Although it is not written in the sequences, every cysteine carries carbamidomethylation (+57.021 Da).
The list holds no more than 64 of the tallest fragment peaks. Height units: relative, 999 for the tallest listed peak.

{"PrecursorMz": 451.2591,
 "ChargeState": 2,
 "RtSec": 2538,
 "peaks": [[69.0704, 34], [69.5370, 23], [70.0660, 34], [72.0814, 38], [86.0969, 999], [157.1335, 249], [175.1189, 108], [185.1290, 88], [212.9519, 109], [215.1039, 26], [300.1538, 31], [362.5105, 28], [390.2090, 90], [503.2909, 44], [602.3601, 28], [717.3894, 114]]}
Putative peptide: IADVLSQR (0.99)
Mods: none
Molecular formula: C38H68N12O13
Calculated monoisotopic mass: 900.5029 Da
Matched intensity: 89%
Bonds covered: 5 of 7
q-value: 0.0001
Measured neutral mass: 900.504 Da
Order not shown by the fragments: I1-A2, S6-Q7
Fragment assignments: {"L/I immonium": 86.10, "a2": 157.13, "y6": 717.39, "y1": 175.12, "y3": 390.21, "b2": 185.13, "y4": 503.29, "V immonium": 72.08, "b3": 300.15, "y5": 602.36, "internal-DV": 215.10}

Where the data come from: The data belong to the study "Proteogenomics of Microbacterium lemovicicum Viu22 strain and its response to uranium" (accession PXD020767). Sample: Microbacterium sp. LEw-1055. Sample details: strain: Viu22. Protein digestion was performed with trypsin. The peptides were measured on Q Exactive HF.